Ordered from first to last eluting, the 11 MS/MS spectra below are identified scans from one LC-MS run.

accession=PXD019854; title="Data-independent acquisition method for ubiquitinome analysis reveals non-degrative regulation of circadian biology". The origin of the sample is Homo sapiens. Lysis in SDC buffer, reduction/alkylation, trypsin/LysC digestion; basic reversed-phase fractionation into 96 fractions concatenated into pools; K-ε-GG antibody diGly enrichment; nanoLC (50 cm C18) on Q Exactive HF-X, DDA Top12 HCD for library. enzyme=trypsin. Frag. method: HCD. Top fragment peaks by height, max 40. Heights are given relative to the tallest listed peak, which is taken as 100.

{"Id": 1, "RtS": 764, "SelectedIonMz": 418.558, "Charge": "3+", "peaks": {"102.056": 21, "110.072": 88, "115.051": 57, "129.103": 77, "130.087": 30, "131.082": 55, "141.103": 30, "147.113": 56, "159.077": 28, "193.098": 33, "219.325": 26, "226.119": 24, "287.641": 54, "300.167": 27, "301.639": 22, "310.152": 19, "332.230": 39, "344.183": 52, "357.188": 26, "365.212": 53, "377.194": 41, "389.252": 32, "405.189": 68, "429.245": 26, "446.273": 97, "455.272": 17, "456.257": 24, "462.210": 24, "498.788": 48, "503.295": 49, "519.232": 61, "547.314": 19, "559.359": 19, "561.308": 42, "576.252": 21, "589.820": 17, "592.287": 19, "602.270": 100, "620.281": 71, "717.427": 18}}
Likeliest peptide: EGVHGGTLNK(+114.04)K
ID confidence: highly likely, 90%
Close rivals: none
Modifications: a diglycine remnant of ubiquitin on K10 | Residues the ladder does not order: E1-G6, T7-L8
Annotated peaks:
147.113,y1
389.252,y2
503.295,y3
717.427,y5
129.103,y1-H2O
130.087,y1-NH3
405.189,b4-H2O
462.210,b5-H2O
519.232,b6-H2O
620.281,b7-H2O
102.056,a1
159.077,a2
110.072,imm(H)

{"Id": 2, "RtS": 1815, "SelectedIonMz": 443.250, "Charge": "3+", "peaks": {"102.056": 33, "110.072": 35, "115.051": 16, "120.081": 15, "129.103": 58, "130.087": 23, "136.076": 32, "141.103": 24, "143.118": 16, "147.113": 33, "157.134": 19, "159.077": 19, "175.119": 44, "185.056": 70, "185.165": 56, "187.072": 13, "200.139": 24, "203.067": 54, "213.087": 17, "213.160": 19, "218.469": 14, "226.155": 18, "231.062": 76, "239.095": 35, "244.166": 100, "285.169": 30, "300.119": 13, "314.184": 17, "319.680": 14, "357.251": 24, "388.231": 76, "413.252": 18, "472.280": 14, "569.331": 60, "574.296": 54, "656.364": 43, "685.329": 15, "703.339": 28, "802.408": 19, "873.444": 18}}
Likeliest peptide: VLK(+114.04)AVEGEGGVR
ID confidence: almost certain, 99%
Close rivals: none
Modifications: a diglycine remnant of ubiquitin on K3 | Residues the ladder does not order: V1-L2, G7-E8, G9-V11
Annotated peaks:
175.119,y1
388.231,y4
574.296,y6
703.339,y7
802.408,y8
873.444,y9
213.160,b2
314.184,y3-NH3
685.329,y7-H2O
185.165,a2
413.252,internal K(+114.04)AV
102.056,imm(E)
Apparently also in the isolation window: DDSPDLPK, charge 2, m/z 443.71; its peaks: y1 147.113, b2 231.062, y2 244.166, y3 357.251, y4 472.280, y5 569.331, y6 656.364

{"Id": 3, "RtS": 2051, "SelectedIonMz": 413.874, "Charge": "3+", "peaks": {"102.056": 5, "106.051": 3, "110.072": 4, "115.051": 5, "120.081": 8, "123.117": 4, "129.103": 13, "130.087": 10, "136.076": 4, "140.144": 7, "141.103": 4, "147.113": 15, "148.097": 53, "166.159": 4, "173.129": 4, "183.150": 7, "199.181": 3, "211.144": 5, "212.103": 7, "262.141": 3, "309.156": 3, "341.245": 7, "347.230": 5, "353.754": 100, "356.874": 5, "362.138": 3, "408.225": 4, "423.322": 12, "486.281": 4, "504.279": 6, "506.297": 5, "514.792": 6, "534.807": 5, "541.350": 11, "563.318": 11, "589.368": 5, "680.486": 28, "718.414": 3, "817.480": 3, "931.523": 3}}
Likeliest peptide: M(+15.99)VDFAGVK(+114.04)DK
ID confidence: highly likely, 90%
Close rivals: none
Modifications: oxidation on M1 and a diglycine remnant of ubiquitin on K8 | Residues the ladder does not order: M1-D3, F4-V7
Annotated peaks:
147.113,y1
262.141,y2
504.279,y3
362.138,b3
129.103,y1-H2O
130.087,y1-NH3
120.081,imm(F)

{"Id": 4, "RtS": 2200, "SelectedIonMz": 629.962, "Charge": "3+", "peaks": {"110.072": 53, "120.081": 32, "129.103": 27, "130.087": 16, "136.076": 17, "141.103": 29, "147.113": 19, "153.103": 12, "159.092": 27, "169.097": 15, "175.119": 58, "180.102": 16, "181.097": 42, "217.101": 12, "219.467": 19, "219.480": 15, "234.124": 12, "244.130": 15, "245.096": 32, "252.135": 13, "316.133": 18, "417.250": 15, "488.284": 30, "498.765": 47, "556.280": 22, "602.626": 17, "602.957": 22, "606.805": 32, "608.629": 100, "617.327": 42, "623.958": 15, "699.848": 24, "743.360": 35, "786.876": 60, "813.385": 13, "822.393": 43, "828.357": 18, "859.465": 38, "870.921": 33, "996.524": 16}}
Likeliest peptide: M(+15.99)PASSWTDHK(+114.04)EALER
ID confidence: almost certain, 99%
Close rivals: none
Modifications: oxidation on M1 and a diglycine remnant of ubiquitin on K10 | Residues the ladder does not order: L13-E14
Annotated peaks:
175.119,y1
417.250,y3
488.284,y4
617.327,y5
859.465,y6
996.524,y7
498.765,y7 2+
556.280,y8 2+
606.805,y9 2+
699.848,y10 2+
743.360,y11 2+
786.876,y12 2+
822.393,y13 2+
870.921,y14 2+
245.096,b2
316.133,b3
813.385,y13-H2O 2+
181.097,b2-CH4SO
252.135,b3-CH4SO
828.357,b8-CH4SO
217.101,a2
608.629,precursor-CH4SO 3+
623.958,precursor-H2O 3+
141.103,internal PA-CO
169.097,internal PA
110.072,imm(H)
159.092,imm(W)

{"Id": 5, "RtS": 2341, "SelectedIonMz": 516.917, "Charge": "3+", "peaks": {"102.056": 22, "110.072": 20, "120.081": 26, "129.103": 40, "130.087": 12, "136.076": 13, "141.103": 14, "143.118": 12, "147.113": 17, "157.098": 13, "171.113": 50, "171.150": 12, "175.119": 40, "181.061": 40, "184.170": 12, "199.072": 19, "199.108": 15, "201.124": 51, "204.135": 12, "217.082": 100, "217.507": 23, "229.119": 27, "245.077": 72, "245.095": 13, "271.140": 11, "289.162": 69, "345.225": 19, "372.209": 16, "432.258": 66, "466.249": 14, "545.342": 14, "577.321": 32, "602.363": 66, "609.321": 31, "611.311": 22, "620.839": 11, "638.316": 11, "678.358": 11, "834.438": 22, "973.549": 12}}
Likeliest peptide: DESPM(+15.99)EK(+114.04)GLSGLR
ID confidence: almost certain, 99%
Close rivals: none
Modifications: oxidation on M5 and a diglycine remnant of ubiquitin on K7 | Residues the ladder does not order: D1-E2, P4-M5, E6-K7, G11-L12
Annotated peaks:
175.119,y1
345.225,y3
432.258,y4
545.342,y5
602.363,y6
973.549,y8
609.321,y10 2+
245.077,b2
577.321,y10-CH4SO 2+
217.082,a2
102.056,imm(E)

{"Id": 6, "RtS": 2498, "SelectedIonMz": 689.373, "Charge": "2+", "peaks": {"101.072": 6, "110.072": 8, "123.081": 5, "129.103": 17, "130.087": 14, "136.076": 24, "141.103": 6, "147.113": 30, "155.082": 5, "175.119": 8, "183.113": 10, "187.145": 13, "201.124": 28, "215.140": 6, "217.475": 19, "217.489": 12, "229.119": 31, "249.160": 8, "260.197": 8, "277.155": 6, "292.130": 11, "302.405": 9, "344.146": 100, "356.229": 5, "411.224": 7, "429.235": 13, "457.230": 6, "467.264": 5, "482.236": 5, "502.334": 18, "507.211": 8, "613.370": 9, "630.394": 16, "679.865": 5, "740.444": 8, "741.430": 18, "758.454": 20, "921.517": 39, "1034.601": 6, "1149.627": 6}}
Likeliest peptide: LDDLYQQK(+114.04)IK
ID confidence: almost certain, 99%
Close rivals: none
Modifications: a diglycine remnant of ubiquitin on K8 | Residues the ladder does not order: L1-D2
Annotated peaks:
147.113,y1
260.197,y2
502.334,y3
630.394,y4
758.454,y5
921.517,y6
1034.601,y7
1149.627,y8
229.119,b2
344.146,b3
457.230,b4
129.103,y1-H2O
130.087,y1-NH3
613.370,y4-NH3
741.430,y5-NH3
201.124,a2
429.235,a4
249.160,internal LY-CO
277.155,internal LY
292.130,internal YQ
356.229,internal K(+114.04)I
507.211,internal DDLY
101.072,imm(Q)
136.076,imm(Y)

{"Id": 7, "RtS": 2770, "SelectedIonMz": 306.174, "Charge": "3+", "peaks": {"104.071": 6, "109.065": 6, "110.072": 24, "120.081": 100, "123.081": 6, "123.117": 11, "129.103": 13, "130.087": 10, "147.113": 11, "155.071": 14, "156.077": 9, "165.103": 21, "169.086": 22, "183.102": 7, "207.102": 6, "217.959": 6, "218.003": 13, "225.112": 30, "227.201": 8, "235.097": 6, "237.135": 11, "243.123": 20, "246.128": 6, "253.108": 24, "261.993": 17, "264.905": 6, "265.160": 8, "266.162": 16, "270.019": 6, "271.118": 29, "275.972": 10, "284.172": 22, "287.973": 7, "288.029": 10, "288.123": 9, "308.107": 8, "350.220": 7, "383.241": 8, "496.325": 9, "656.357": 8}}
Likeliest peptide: IFC(+57.02)LVHK
ID confidence: almost certain, 99%
Close rivals: none
Modifications: carbamidomethylation on C3 | Residues the ladder does not order: I1-F2
Annotated peaks:
147.113,y1
284.172,y2
383.241,y3
496.325,y4
656.357,y5
129.103,y1-H2O
130.087,y1-NH3
266.162,y2-H2O
350.220,internal LVH
110.072,imm(H)
120.081,imm(F)

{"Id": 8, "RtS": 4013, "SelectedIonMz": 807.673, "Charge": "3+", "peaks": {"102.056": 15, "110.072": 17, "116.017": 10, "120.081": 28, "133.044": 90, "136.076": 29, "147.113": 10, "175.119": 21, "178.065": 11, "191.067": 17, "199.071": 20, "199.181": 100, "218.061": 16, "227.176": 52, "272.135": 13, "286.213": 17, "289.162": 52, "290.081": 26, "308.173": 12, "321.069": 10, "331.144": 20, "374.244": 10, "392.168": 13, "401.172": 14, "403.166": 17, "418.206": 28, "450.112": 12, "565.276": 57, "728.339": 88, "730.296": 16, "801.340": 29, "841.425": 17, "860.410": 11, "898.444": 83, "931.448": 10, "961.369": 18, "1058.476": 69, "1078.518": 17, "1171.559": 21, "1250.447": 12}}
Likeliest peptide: TSHSSTEAC(+57.02)C(+57.02)ELC(+57.02)GLYFENR
ID confidence: almost certain, 99%
Close rivals: none
Modifications: carbamidomethylation on C9, carbamidomethylation on C10 and carbamidomethylation on C13 | Residues the ladder does not order: T1-E7, C10-E11
Annotated peaks:
175.119,y1
289.162,y2
418.206,y3
565.276,y4
728.339,y5
841.425,y6
898.444,y7
1058.476,y8
1171.559,y9
730.296,b7
801.340,b8
401.172,b8 2+
961.369,b9
1250.447,b11
272.135,y2-NH3
392.168,b8-H2O 2+
218.061,internal C(+57.02)G
290.081,internal C(+57.02)E
321.069,internal C(+57.02)C(+57.02)
331.144,internal LC(+57.02)G
403.166,internal C(+57.02)EL
450.112,internal C(+57.02)C(+57.02)E
102.056,imm(E)
110.072,imm(H)
120.081,imm(F)
133.044,imm(C(cam))
136.076,imm(Y)

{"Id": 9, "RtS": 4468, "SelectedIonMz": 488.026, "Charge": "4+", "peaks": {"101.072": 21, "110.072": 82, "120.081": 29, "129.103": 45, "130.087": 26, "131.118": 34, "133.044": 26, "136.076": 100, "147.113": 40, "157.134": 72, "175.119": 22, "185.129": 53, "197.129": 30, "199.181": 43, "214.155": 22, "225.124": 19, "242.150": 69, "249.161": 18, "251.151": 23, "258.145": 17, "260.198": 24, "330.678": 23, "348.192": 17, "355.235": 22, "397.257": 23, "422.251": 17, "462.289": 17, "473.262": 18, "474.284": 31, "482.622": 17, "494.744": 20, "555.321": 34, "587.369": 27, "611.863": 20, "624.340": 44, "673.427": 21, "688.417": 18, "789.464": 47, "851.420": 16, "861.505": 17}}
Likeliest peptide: LQLAYIC(+57.02)AQHQLIHLK
ID confidence: highly likely, 90%
Close rivals: none
Modifications: carbamidomethylation on C7 | Residues the ladder does not order: L1-Q2, A4-I6, C7-I13
Annotated peaks:
147.113,y1
260.198,y2
397.257,y3
624.340,y10 2+
242.150,b2
355.235,b3
129.103,y1-H2O
130.087,y1-NH3
225.124,b2-NH3
214.155,a2
348.192,internal LAY
101.072,imm(Q)
110.072,imm(H)
133.044,imm(C(cam))
136.076,imm(Y)

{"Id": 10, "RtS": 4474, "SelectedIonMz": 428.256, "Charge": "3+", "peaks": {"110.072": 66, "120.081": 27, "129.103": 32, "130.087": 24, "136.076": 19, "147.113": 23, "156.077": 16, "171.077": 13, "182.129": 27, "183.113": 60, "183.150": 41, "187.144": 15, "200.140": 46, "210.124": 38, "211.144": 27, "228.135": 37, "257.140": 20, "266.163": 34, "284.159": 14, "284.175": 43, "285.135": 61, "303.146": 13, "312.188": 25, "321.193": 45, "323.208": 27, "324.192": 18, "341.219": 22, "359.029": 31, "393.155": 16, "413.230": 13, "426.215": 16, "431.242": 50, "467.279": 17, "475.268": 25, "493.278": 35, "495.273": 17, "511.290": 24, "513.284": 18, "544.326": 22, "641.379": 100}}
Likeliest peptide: QVISTLPIFHK
ID confidence: almost certain, 99%
Close rivals: none
Modifications: none | Residues the ladder does not order: Q1-V2, S4-L6
Annotated peaks:
147.113,y1
284.175,y2
431.242,y3
544.326,y4
641.379,y5
321.193,y5 2+
228.135,b2
341.219,b3
129.103,y1-H2O
130.087,y1-NH3
266.163,y2-H2O
413.230,y3-H2O
210.124,b2-H2O
323.208,b3-H2O
324.192,b3-NH3
511.290,b5-H2O
200.140,a2
183.150,internal LP-CO
211.144,internal LP
257.140,internal FH-CO
285.135,internal FH
495.273,internal PIFH
110.072,imm(H)
120.081,imm(F)

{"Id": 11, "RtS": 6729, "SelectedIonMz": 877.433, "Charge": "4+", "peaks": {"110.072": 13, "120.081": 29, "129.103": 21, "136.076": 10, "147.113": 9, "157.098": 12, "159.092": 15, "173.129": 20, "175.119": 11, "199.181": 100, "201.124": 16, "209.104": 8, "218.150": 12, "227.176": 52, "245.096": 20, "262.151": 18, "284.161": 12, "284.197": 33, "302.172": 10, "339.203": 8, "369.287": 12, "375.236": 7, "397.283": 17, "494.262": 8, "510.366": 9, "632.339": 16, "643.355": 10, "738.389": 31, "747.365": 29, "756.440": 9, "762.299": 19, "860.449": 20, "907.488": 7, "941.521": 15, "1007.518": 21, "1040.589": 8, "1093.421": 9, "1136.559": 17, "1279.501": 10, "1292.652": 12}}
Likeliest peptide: LILGLIWTLILHYSISM(+15.99)PM(+15.99)WDEEEDEEAK
ID confidence: highly likely, 90%
Close rivals: none
Modifications: oxidation on M17 and oxidation on M19 | Residues the ladder does not order: L3-G4, I6-M17, P18-M19, D21-E27
Annotated peaks:
147.113,y1
218.150,y2
1093.421,y9
1279.501,y10
762.299,y12 2+
227.176,b2
397.283,b4
510.366,b5
129.103,y1-H2O
201.124,y2-NH3
199.181,a2
369.287,a4
245.096,internal M(+15.99)P
284.197,internal ILG
110.072,imm(H)
136.076,imm(Y)
159.092,imm(W)